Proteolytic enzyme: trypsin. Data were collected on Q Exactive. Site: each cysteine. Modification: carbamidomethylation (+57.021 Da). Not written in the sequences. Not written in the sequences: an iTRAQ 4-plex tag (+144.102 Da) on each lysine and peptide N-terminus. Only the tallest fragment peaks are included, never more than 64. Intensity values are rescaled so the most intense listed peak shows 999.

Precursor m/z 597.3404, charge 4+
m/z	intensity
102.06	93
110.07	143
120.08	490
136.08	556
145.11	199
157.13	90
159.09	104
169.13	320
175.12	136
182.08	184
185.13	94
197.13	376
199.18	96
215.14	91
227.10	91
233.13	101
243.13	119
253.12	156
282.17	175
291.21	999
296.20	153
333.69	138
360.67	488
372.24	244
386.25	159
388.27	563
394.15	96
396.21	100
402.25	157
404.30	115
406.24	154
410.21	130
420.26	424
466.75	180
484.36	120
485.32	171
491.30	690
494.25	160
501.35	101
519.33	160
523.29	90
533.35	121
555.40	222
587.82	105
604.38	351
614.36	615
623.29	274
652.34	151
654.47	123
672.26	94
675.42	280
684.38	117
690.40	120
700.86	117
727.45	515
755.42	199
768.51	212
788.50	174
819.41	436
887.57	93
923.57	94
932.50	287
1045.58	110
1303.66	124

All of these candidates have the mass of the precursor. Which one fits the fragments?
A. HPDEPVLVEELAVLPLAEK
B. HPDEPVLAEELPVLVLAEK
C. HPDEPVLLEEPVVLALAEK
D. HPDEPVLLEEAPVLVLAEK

Best fit: C

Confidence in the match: 99%
Assignments:
m/z 102.06: imm. E
m/z 110.07: imm. H
m/z 145.11: cleaved tag
m/z 157.13: internal-LA-CO
m/z 169.13: internal-PV-CO
m/z 185.13: internal-LA
m/z 197.13: internal-PV
m/z 215.14: internal-LE-CO
m/z 227.10: internal-EP
m/z 243.13: internal-LE
m/z 282.17: b1+
m/z 291.21: y1+
m/z 296.20: internal-PVV
m/z 360.67: b5++
m/z 402.25: y2-H2O+
m/z 410.21: b6++
m/z 420.26: y2+
m/z 466.75: b7++
m/z 491.30: y3+
m/z 494.25: b3+
m/z 523.29: b8++
m/z 587.82: b9++
m/z 604.38: y4+
m/z 623.29: b4+
m/z 652.34: b10++
m/z 675.42: y5+
m/z 700.86: b11++
m/z 788.50: y6+
m/z 819.41: b6+
m/z 887.57: y7+
m/z 932.50: b7+
m/z 1045.58: b8+
m/z 1303.66: b10+